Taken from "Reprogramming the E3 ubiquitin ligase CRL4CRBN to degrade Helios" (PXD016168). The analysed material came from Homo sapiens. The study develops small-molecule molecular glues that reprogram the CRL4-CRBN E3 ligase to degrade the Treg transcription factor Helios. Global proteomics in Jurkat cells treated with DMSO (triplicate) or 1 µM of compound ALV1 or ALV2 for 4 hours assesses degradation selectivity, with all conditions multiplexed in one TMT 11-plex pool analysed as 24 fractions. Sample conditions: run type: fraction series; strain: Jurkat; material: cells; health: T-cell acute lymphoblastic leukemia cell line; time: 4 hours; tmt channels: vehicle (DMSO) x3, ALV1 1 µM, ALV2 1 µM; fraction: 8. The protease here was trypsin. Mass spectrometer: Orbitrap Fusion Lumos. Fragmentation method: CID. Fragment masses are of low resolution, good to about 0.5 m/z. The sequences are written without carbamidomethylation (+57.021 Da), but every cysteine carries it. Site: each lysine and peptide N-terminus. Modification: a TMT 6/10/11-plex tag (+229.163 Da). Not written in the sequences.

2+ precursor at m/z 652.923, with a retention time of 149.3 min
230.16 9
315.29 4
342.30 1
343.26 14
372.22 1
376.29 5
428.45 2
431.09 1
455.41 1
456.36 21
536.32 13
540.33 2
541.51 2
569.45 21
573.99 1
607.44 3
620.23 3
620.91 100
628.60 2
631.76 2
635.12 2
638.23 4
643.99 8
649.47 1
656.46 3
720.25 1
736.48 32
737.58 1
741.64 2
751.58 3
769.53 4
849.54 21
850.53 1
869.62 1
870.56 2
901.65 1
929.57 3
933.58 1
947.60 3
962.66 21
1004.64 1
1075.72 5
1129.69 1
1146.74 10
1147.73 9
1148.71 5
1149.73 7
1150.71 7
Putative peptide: LLISLCK, 60%; else LIISLCK, 40%
The I/L forms fit the peaks equally well.
Marked peaks, assuming the first: 376.29 (y_1), 536.32 (y_2), 736.48 (y_4), 849.54 (y_5), 962.66 (y_6), 343.26 (b_1), 456.36 (b_2), 569.45 (b_3), 656.46 (b_4), 769.53 (b_5), 929.57 (b_6), 751.58 (b_5-H2O), 315.29 (a_1), 541.51 (a_3), 741.64 (a_5), 643.99 (parent-H2O^2), 737.58 (y_4 isotope), 850.53 (y_5 isotope)